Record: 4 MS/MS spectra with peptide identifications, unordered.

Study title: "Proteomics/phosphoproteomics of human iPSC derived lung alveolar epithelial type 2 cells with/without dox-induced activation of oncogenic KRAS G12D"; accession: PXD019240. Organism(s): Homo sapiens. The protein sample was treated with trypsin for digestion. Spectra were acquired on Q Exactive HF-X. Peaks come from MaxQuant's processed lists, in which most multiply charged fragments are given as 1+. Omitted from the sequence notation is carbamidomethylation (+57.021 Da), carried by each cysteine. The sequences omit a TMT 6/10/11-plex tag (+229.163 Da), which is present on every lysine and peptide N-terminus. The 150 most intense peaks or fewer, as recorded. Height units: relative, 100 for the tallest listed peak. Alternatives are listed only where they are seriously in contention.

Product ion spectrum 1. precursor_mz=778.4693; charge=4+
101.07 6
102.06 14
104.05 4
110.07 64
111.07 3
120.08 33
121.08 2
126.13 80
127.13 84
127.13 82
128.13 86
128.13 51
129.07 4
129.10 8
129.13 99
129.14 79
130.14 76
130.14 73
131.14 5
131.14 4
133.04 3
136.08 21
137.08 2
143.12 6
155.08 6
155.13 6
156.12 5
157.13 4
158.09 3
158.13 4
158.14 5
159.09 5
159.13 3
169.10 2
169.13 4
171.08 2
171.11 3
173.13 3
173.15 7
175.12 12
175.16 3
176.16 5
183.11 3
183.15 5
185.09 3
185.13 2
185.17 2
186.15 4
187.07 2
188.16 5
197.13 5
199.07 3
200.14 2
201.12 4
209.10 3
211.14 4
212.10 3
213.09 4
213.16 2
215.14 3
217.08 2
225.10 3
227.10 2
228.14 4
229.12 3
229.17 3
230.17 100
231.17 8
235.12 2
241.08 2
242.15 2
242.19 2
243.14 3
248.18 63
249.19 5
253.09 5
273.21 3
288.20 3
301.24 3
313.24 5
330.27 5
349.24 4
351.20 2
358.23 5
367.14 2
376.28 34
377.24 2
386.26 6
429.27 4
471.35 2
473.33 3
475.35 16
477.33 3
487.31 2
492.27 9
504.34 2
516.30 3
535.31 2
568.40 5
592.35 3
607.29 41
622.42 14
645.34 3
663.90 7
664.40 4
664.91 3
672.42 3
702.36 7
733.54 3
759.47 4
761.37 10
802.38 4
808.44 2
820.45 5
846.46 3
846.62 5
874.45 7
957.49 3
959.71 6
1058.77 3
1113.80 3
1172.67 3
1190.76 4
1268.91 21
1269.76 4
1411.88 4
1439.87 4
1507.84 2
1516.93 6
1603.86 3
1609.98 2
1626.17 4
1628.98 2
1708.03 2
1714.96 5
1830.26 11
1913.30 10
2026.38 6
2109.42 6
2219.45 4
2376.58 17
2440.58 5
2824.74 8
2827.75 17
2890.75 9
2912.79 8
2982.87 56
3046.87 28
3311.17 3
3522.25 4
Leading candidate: FDDPGLM[Oxidation]LM[Oxidation]GFKPLVLLKK - 99%
Labelled peaks: 376.28 y1 +K, 733.54 y2 +K, 846.62 y3 +L, 959.71 y4 +L, 1058.77 y5 +V, 1268.91 y7 +PL, 1626.17 y8 +K, 1830.26 y10 +GF, 377.24 b1 +F, 492.27 b2 +D, 607.29 b3 +D, 761.37 b5 +PG, 874.45 b6 +L, 1913.30 y11-CH4SO, 2026.38 y12-CH4SO, 2440.58 y16-CH4SO, 957.49 b7-CH4SO, 349.24 a1, 846.46 a6, 568.40 int. KPL, 104.05 imm(M), 120.08 imm(F), 230.17 whole tag, 126.13 reporter, 127.13 reporter, 127.13 reporter, 128.13 reporter, 128.13 reporter, 129.13 reporter, 129.14 reporter, 130.14 reporter, 130.14 reporter, 131.14 reporter, 131.14 reporter, 121.08 imm(F) M+1, 231.17 whole tag M+1

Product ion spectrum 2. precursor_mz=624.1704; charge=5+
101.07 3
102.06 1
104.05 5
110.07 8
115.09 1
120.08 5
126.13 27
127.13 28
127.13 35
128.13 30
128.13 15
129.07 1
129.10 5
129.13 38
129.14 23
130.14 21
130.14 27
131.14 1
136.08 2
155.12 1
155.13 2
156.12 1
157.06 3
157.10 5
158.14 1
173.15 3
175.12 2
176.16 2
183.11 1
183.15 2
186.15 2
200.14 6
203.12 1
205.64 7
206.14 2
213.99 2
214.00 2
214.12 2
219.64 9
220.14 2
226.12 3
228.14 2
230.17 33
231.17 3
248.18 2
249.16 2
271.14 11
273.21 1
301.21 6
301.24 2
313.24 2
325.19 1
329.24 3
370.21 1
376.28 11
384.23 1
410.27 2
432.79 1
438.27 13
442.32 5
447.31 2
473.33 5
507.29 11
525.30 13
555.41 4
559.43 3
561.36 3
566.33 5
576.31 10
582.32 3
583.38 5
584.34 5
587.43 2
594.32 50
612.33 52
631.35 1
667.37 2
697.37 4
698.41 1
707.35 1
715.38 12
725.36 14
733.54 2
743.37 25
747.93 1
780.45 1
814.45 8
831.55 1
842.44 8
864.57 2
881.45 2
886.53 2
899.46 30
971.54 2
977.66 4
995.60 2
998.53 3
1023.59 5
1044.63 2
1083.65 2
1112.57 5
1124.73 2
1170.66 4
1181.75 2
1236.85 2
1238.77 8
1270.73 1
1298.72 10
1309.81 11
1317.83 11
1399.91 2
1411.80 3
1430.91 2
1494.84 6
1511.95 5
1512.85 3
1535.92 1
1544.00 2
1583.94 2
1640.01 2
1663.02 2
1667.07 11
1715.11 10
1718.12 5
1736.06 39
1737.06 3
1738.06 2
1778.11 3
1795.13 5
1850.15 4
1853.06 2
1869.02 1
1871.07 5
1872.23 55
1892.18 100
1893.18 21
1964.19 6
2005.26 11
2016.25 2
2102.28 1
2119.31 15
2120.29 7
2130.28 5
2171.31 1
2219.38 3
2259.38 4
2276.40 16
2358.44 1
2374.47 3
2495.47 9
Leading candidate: AHSSMVGVNLPQKAGGFLMKK - 99%
Labelled peaks: 376.28 y1 +K, 733.54 y2 +K, 864.57 y3 +M, 432.79 y3^2, 977.66 y4 +L, 1124.73 y5 +F, 1181.75 y6 +G, 1238.77 y7 +G, 1309.81 y8 +A, 1667.07 y9 +K, 1795.13 y10 +Q, 1892.18 y11 +P, 2005.26 y12 +L, 2119.31 y13 +N, 2374.47 y16 +VGV, 301.21 b1 +A, 438.27 b2 +H, 219.64 b2^2, 525.30 b3 +S, 612.33 b4 +S, 743.37 b5 +M, 842.44 b6 +V, 899.46 b7 +G, 998.53 b8 +V, 1112.57 b9 +N, 1778.11 y10-NH3, 2102.28 y13-NH3, 507.29 b3-H2O, 594.32 b4-H2O, 725.36 b5-H2O, 881.45 b7-H2O, 273.21 a1, 410.27 a2, 584.34 a4, 715.38 a5, 814.45 a6, 129.07 int. AG, 129.10 int. VG-CO, 157.10 int. VG, 200.14 int. NL-CO, 214.12 int. VN, 226.12 int. PQ, 228.14 int. NL, 271.14 int. GVN, 325.19 int. NLP, 370.21 int. VGVN, 384.23 int. GVNL, 583.38 int. PQK, 101.07 imm(Q), 104.05 imm(M), 110.07 imm(H), 120.08 imm(F), 230.17 whole tag, 126.13 reporter, 127.13 reporter, 127.13 reporter, 128.13 reporter, 128.13 reporter, 129.13 reporter, 129.14 reporter, 130.14 reporter, 130.14 reporter, 131.14 reporter, 220.14 b2^2 M+1, 231.17 whole tag M+1, 1893.18 y11 M+1

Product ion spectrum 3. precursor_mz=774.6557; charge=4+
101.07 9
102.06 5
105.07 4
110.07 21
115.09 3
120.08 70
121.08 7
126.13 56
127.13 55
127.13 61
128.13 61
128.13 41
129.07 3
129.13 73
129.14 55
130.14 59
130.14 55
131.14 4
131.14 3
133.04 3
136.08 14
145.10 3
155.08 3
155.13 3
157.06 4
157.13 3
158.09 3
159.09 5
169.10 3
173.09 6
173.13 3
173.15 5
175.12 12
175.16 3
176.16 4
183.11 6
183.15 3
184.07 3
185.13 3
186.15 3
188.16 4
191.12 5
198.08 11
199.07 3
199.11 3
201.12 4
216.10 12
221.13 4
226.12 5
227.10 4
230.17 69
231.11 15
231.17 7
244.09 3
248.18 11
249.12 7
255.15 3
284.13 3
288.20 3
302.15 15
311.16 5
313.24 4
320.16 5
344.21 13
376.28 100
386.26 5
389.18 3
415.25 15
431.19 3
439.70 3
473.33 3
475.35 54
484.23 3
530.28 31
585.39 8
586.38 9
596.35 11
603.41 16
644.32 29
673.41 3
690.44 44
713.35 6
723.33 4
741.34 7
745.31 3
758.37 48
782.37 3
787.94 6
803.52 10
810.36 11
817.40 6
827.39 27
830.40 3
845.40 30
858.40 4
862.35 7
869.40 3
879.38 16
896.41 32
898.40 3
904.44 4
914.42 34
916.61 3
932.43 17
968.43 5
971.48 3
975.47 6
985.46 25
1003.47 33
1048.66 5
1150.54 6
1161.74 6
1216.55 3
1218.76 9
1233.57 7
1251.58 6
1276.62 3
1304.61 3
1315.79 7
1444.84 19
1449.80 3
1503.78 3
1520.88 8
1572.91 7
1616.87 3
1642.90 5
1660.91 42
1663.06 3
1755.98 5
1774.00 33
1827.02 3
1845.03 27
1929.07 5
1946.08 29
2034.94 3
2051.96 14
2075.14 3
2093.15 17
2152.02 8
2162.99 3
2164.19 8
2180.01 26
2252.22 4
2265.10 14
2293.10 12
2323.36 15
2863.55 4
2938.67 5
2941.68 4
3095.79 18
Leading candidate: NADNNSSAFTALSEERDQLLSQVK - 99%
Labelled peaks: 376.28 y1 +K, 475.35 y2 +V, 603.41 y3 +Q, 690.44 y4 +S, 803.52 y5 +L, 916.61 y6 +L, 1315.79 y9 +RDQ, 1444.84 y10 +E, 1660.91 y12 +SE, 1774.00 y13 +L, 1845.03 y14 +A, 1946.08 y15 +T, 2093.15 y16 +F, 2164.19 y17 +A, 344.21 b1 +N, 415.25 b2 +A, 530.28 b3 +D, 644.32 b4 +N, 758.37 b5 +N, 845.40 b6 +S, 932.43 b7 +S, 1003.47 b8 +A, 1150.54 b9 +F, 1251.58 b10 +T, 2051.96 b17, 2180.01 b18 +Q, 2293.10 b19 +L, 585.39 y3-H2O, 586.38 y3-NH3, 673.41 y4-NH3, 1642.90 y12-H2O, 1755.98 y13-H2O, 1827.02 y14-H2O, 1929.07 y15-NH3, 2075.14 y16-H2O, 741.34 b5-NH3, 827.39 b6-H2O, 914.42 b7-H2O, 985.46 b8-H2O, 1233.57 b10-H2O, 1304.61 b11-H2O, 2034.94 b17-NH3, 2162.99 b18-NH3, 817.40 a6, 904.44 a7, 975.47 a8, 2152.02 a18, 2265.10 a19, 145.10 int. TA-CO, 155.08 int. TA-H2O, 157.13 int. AL-CO, 173.09 int. TA, 173.13 int. LS-CO, 183.11 int. LS-H2O, 185.13 int. AL, 201.12 int. LS, 216.10 int. SQ, 221.13 int. FT-CO, 231.11 int. FT-H2O, 244.09 int. DQ, 249.12 int. FT, 302.15 int. AFT-H2O, 320.16 int. AFT, 101.07 imm(Q), 102.06 imm(E), 120.08 imm(F), 230.17 whole tag, 126.13 reporter, 127.13 reporter, 127.13 reporter, 128.13 reporter, 128.13 reporter, 129.13 reporter, 129.14 reporter, 130.14 reporter, 130.14 reporter, 131.14 reporter, 131.14 reporter, 121.08 imm(F) M+1, 231.17 whole tag M+1

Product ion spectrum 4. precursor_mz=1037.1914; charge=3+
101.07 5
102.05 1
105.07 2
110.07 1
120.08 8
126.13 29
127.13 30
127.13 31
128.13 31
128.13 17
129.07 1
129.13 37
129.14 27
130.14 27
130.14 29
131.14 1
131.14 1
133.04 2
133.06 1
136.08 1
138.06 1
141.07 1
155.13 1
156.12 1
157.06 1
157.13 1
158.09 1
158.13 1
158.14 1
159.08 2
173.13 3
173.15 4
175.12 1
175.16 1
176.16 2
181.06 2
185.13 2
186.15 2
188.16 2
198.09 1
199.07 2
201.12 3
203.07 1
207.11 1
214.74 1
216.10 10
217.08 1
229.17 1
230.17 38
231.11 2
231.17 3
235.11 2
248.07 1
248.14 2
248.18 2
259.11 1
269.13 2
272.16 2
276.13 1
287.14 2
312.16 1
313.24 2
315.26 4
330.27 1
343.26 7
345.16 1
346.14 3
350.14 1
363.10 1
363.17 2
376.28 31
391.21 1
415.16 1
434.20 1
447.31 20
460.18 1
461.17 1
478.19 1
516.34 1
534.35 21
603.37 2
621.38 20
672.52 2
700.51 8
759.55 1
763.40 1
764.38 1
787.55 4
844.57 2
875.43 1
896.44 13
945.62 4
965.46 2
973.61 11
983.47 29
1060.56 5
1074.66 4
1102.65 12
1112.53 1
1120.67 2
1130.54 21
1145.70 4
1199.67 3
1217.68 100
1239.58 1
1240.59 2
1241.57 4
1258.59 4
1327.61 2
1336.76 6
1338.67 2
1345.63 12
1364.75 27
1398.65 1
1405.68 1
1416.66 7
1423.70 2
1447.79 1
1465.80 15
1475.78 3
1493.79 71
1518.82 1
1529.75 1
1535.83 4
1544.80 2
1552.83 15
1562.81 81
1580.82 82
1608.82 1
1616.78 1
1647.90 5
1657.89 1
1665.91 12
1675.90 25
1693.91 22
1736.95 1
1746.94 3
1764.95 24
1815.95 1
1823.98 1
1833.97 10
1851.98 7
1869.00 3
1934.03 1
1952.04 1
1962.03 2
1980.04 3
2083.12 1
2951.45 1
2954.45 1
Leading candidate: IKSGEEDFESLASQFSDCSSAK - 99%
Labelled peaks: 376.28 y1 +K, 447.31 y2 +A, 534.35 y3 +S, 621.38 y4 +S, 391.21 y5^2 +C, 896.44 y6 +D, 983.47 y7 +S, 1130.54 y8 +F, 1258.59 y9 +Q, 1345.63 y10 +S, 1416.66 y11 +A, 1529.75 y12 +L, 1616.78 y13 +S, 343.26 b1 +I, 700.51 b2 +K, 787.55 b3 +S, 844.57 b4 +G, 973.61 b5 +E, 1102.65 b6 +E, 1217.68 b7 +D, 1364.75 b8 +F, 1493.79 b9 +E, 1580.82 b10 +S, 1693.91 b11 +L, 1764.95 b12 +A, 1851.98 b13 +S, 1980.04 b14 +Q, 516.34 y3-H2O, 603.37 y4-H2O, 763.40 y5-H2O, 764.38 y5-NH3, 965.46 y7-H2O, 1112.53 y8-H2O, 1240.59 y9-H2O, 1241.57 y9-NH3, 1327.61 y10-H2O, 1398.65 y11-H2O, 1199.67 b7-H2O, 1475.78 b9-H2O, 1562.81 b10-H2O, 1675.90 b11-H2O, 1746.94 b12-H2O, 1833.97 b13-H2O, 1962.03 b14-H2O, 315.26 a1, 672.52 a2, 759.55 a3, 945.62 a5, 1074.66 a6, 1336.76 a8, 1465.80 a9, 1552.83 a10, 1665.91 a11, 1736.95 a12, 1823.98 a13, 1952.04 a14, 141.07 int. AS-H2O, 157.13 int. LA-CO, 159.08 int. AS, 173.13 int. SL-CO, 185.13 int. LA, 198.09 int. SQ-H2O, 199.07 int. ES-H2O, 201.12 int. SL, 203.07 int. SD, 207.11 int. FS-CO, 216.10 int. SQ, 217.08 int. ES, 235.11 int. FS, 248.07 int. CS, 248.14 int. QF-CO, 269.13 int. ASQ-H2O, 272.16 int. SLA, 276.13 int. QF, 287.14 int. ASQ, 345.16 int. SQF-H2O, 350.14 int. FSD, 363.10 int. SDC, 363.17 int. SQF, 434.20 int. ASQF, 478.19 int. QFSD, 101.07 imm(Q), 102.05 imm(E), 120.08 imm(F), 133.04 imm(C(cam)), 230.17 whole tag, 126.13 reporter, 127.13 reporter, 127.13 reporter, 128.13 reporter, 128.13 reporter, 129.13 reporter, 129.14 reporter, 130.14 reporter, 130.14 reporter, 131.14 reporter, 131.14 reporter, 231.17 whole tag M+1